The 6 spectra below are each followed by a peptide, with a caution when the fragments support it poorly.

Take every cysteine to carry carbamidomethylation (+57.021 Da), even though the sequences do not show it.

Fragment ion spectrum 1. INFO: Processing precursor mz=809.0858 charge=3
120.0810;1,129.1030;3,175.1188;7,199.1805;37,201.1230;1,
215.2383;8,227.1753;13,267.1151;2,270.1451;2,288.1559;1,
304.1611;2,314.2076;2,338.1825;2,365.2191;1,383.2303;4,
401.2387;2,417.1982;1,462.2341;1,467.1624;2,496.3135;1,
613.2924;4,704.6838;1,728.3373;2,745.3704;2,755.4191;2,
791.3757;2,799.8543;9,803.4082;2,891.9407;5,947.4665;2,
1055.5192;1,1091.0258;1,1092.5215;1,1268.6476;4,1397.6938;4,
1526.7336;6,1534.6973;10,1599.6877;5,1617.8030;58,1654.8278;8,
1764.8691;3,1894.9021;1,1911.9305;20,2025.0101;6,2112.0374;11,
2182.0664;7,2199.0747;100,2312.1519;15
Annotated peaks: 175.1188: y1 +R, 755.4191: y7, 1055.5192: y10 +GNE, 1268.6476: y12 +GR, 1397.6938: y13 +E, 1526.7336: y14 +E, 1654.8278: y15 +K, 891.9407: y16++ +Q, 1911.9305: y17 +E, 2025.0101: y18 +I, 2112.0374: y19 +S, 704.6838: y19+++, 2199.0747: y20 +S, 2312.1519: y21 +I, 227.1753: b2 +II, 314.2076: b3 +S, 401.2387: b4 +S, 1894.9021: b17, 1764.8691: y16-H2O, 947.4665: y17-H2O++, 2182.0664: y20-NH3, 1091.0258: y20-H2O++, 383.2303: b4-H2O, 496.3135: b5-H2O, 199.1805: a2, 803.4082: p-NH3+++, 201.1230: internal-IS, 270.1451: internal-ISS-H2O, 288.1559: internal-ISS, 417.1982: internal-SSIE
Rank 1: IISSIEQKEEGRGNESHAATIR
Conf.: confident
Other possibilities: none
Error: -0.1 ppm | Bonds covered: 14 of 21

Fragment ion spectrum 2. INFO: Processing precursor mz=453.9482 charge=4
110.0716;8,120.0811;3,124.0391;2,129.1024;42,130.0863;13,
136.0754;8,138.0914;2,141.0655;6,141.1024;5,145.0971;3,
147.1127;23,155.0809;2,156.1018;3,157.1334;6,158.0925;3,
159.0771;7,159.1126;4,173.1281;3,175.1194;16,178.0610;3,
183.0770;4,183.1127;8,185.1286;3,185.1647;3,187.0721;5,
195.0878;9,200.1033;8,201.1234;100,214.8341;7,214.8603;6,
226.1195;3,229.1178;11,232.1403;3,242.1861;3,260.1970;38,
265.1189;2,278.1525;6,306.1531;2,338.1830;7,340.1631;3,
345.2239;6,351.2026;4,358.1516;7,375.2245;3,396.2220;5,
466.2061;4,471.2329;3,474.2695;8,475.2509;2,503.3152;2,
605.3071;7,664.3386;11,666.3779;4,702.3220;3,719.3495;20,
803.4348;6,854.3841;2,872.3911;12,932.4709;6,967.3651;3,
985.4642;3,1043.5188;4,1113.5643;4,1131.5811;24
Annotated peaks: 147.1127: y1 +K, 278.1525: y2 +M, 195.0878: b2 +GH, 358.1516: b3 +Y, 471.2329: b4 +L, 129.1024: y1-H2O, 130.0863: y1-NH3, 967.3651: y8-H2O, 110.0716: imm. H, 136.0754: imm. Y
Rank 1: GHYLNATAGTCEEMMK
Conf.: probable
Other possibilities: none
Error: -0.2 ppm | Bonds covered: 5 of 15

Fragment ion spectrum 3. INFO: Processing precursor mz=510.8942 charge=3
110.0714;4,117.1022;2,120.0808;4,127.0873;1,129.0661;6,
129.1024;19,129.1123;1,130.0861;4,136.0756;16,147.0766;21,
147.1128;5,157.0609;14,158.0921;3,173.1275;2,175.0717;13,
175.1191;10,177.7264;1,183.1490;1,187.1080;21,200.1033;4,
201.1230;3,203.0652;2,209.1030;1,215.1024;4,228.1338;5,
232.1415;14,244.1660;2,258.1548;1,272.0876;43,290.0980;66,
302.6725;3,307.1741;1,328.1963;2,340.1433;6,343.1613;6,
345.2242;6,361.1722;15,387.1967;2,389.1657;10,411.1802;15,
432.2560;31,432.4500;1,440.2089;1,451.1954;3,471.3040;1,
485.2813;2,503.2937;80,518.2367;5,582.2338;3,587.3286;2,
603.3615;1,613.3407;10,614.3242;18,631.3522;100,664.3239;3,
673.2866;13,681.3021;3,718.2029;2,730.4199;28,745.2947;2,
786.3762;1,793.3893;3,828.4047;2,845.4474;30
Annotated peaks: 175.1191: y1 +R, 451.1954: y3 +EM(ox), 582.2338: y4 +M, 745.2947: y5 +Y, 258.1548: b2 +TR, 387.1967: b3 +E, 673.2866: b6 +GND, 786.3762: b7 +L, 158.0921: y1-NH3, 518.2367: y4-CH4SO, 681.3021: y5-CH4SO, 129.1123: imm. R, 136.0756: imm. Y
Rank 1: TREGNDLYMEM(ox)R
Conf.: likely
Other possibilities: TREGNDLYM(ox)EMR [unlikely]
Positional isomers that this scan does not fully resolve.

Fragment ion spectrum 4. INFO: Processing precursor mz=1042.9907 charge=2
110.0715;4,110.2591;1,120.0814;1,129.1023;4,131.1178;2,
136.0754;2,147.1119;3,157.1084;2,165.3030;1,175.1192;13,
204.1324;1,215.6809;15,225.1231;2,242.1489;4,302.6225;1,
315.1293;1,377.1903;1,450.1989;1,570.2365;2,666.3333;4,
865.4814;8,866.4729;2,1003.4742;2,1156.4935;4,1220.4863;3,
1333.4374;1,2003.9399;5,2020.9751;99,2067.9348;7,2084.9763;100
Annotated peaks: 175.1192: y1 +R, 865.4814: y7, 377.1903: b3 +RGY, 1220.4863: b10, 157.1084: y1-H2O, 450.1989: y3-NH3, 2084.9763: p, 136.0754: imm. Y
Rank 1: RGYPGYM(ox)YTDLATIYER
Conf.: possible
Other possibilities: none

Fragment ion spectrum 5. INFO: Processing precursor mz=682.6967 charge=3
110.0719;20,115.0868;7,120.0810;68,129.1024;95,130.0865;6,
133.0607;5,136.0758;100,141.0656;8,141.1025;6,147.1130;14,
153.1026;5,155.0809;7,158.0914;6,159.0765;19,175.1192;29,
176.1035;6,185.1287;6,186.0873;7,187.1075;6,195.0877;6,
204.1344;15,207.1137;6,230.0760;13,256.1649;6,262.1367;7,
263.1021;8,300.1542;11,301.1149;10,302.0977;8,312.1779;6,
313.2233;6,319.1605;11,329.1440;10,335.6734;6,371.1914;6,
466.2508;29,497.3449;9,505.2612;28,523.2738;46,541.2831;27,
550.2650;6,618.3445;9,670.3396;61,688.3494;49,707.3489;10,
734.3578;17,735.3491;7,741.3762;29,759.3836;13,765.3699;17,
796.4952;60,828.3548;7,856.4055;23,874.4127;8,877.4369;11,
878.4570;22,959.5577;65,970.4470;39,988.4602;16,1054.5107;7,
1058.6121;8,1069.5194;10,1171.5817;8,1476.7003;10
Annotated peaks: 175.1192: y1 +R, 312.1779: y2 +H, 541.2831: y5 +GTA, 688.3494: y6 +F, 759.3836: y7 +A, 874.4127: y8 +D, 988.4602: y9 +N, 313.2233: b3 +KLA, 497.3449: b5 +AL, 796.4952: b8 +ADL, 959.5577: b9 +Y, 1058.6121: b10 +V, 158.0914: y1-NH3, 466.2508: y4-H2O, 523.2738: y5-H2O, 262.1367: y5-H2O++, 670.3396: y6-H2O, 335.6734: y6-H2O++, 741.3762: y7-H2O, 371.1914: y7-H2O++, 856.4055: y8-H2O, 970.4470: y9-H2O, 1069.5194: y10-H2O, 141.0656: internal-GT-H2O, 159.0765: internal-GT, 185.1287: internal-LA, 230.0760: internal-ND, 256.1649: internal-LAA, 300.1542: internal-LAD, 301.1149: internal-NDA, 329.1440: internal-VND, 110.0719: imm. H, 120.0810: imm. F, 136.0758: imm. Y
Rank 1: KLAALADLYVNDAFGTAHR
Conf.: confident
Other possibilities: none
Error: -0.6 ppm | Bonds covered: 11 of 18

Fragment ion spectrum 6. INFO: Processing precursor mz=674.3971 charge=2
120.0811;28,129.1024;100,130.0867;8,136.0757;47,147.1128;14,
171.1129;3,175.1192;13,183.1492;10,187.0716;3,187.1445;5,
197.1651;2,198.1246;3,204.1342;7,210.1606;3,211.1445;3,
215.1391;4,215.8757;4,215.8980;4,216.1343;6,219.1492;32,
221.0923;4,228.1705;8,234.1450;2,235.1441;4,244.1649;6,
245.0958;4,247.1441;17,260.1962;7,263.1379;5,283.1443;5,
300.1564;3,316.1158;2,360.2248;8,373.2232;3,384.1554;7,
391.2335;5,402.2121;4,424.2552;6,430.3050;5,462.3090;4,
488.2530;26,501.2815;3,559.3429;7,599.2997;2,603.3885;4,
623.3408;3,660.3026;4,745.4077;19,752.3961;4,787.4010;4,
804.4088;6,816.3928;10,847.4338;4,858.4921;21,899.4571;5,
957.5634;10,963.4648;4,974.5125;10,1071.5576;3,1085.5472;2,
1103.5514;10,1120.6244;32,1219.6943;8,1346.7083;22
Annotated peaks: 147.1128: y1 +K, 260.1962: y2 +L, 430.3050: y4 +GI, 559.3429: y5 +E, 745.4077: y7 +GE, 858.4921: y8 +I, 957.5634: y9 +V, 1120.6244: y10 +Y, 1219.6943: y11 +V, 228.1705: b2 +KV, 391.2335: b3 +Y, 603.3885: b5 +VI, 129.1024: y1-H2O, 130.0867: y1-NH3, 210.1606: b2-H2O, 211.1445: b2-NH3, 373.2232: b3-H2O, 300.1564: internal-IGE, 316.1158: internal-GEE, 136.0757: imm. Y
Rank 1: KVYVIGEEGILK
Conf.: confident
Other possibilities: none
Error: -1.0 ppm | Bonds covered: 9 of 11

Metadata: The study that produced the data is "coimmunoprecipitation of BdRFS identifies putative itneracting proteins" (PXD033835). Source species: Brachypodium distachyon. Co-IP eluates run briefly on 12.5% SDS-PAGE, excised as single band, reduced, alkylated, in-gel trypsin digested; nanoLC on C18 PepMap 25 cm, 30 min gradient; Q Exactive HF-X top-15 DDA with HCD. The peptides come from proteins digested with trypsin. Fragment m/z values are singly charged equivalents where a charge could be assigned, and as recorded otherwise.